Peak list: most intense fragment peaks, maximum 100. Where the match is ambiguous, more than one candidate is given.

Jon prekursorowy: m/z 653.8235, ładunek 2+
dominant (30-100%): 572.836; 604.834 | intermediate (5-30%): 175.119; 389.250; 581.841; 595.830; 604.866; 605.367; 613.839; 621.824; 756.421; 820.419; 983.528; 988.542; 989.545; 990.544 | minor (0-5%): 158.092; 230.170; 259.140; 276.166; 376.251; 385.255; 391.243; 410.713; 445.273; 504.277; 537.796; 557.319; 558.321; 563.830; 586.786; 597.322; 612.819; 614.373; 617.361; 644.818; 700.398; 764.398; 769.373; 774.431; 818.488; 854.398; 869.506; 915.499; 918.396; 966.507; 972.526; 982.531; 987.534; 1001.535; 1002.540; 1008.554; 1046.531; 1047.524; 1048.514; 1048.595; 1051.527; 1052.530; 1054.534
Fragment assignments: 175.12 -> y1 +R, 276.17 -> y2 +T, 389.25 -> y3 +I, 504.28 -> y4 +D, 617.36 -> y5 +L, 764.40 -> y6 +M(+15.99), 376.25 -> b1 +(+304.21)-A, 918.40 -> b5, 158.09 -> y1-NH3, 259.14 -> y2-NH3, 700.40 -> y6-CH4SO, 445.27 -> b2-H3PO4, 820.42 -> b5-H3PO4, 854.40 -> b5-CH4SO, 604.83 -> prec-H3PO4++, 621.82 -> prec-CH4SO++, 644.82 -> prec-H2O++
Ranked matches:
1. (+304.21)-AS(+79.97)M(+15.99)LDITR [very high, 99%]
Modifications: a TMTpro tag on the N-terminus, phosphorylation on S2 and oxidation on M3
Theoretical neutral mass: 1305.6324 Da
Mass error: +0.0 ppm
Source protein: Tyrosine-protein phosphatase non-receptor type 13 (PTPN13, Q12923)
Residues: 511-518
Observed mass: 1305.632 Da
Order not fixed by the main ion series: none

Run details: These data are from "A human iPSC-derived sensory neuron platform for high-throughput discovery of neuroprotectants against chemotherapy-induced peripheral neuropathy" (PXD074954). organism=Homo sapiens. The peptides result from digestion with trypsin. Spectra were recorded on Orbitrap Ascend using HCD fragmentation.